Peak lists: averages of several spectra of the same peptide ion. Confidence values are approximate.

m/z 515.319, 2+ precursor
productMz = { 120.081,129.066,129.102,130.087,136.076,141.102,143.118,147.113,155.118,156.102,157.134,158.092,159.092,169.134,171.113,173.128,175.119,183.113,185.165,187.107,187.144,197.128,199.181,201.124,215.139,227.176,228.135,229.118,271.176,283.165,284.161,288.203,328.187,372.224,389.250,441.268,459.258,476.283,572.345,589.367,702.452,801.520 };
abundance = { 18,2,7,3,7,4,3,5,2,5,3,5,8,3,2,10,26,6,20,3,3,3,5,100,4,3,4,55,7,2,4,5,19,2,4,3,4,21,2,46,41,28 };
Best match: DIVIISTLR
Probability: 0.99
PTMs: none; Matched intensity: 76%; Bonds covered: 7 of 8; Residues the ladder does not order: D1-I2
Peak assignments: {"y1-NH3": 158.092, "y1": 175.119, "internal TL-CO": 187.144, "internal TL-H2O": 197.128, "internal II-CO": 199.181, "a2": 201.124, "internal TL": 215.139, "internal II": 227.176, "b2": 229.118, "y2-NH3": 271.176, "y2": 288.203, "b3": 328.187, "y3-NH3": 372.224, "y3": 389.250, "b4": 441.268, "y4-NH3": 459.258, "y4": 476.283, "y5-NH3": 572.345, "y5": 589.367, "y6": 702.452, "y7": 801.520}

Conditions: Biological source: Escherichia coli. The data were collected using HCD fragmentation.